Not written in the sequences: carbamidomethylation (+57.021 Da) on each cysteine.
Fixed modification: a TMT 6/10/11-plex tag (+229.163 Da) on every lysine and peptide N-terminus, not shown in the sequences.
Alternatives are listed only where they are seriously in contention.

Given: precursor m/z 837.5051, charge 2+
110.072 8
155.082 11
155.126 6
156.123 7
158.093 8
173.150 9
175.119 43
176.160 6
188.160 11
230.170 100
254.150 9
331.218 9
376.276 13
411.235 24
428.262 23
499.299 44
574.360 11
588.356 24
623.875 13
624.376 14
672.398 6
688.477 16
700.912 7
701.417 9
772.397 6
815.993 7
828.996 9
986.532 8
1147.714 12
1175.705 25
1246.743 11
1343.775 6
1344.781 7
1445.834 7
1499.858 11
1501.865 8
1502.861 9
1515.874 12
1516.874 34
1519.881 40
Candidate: TKLTSGEAPGVR
Estimated confidence: 0.99
Other candidates: -
Calculated mass: 1672.9878 Da
Error: +4.7 ppm
Matched intensity: 67%
Bond coverage: 8 of 11
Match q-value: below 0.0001
Taxon: Mus musculus
Residues the ladder does not order: L3-T4, S5-E7
Fragment annotation:
| m/z | ion |
|---|---|
| 175.119 | y1 |
| 428.262 | y4 |
| 499.299 | y5 |
| 772.397 | y8 |
| 986.532 | y10 |
| 331.218 | b1 |
| 688.477 | b2 |
| 1175.705 | b7 |
| 588.356 | b7++ |
| 1246.743 | b8 |
| 623.875 | b8++ |
| 672.398 | b9++ |
| 700.912 | b10++ |
| 158.093 | y1-NH3 |
| 411.235 | y4-NH3 |
| 1147.714 | a7 |
| 828.996 | parent-NH3++ |
| 155.082 | internal PG |
| 254.150 | internal PGV |
| 230.170 | whole tag |
| 624.376 | b8++ 13C |
| 701.417 | b10++ 13C |

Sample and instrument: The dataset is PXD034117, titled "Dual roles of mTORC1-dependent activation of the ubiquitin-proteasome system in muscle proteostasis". Sample from Mus musculus. Conditions of this sample: material: skeletal muscle. The peptides come from proteins digested with trypsin. Spectrometer: Q Exactive HF.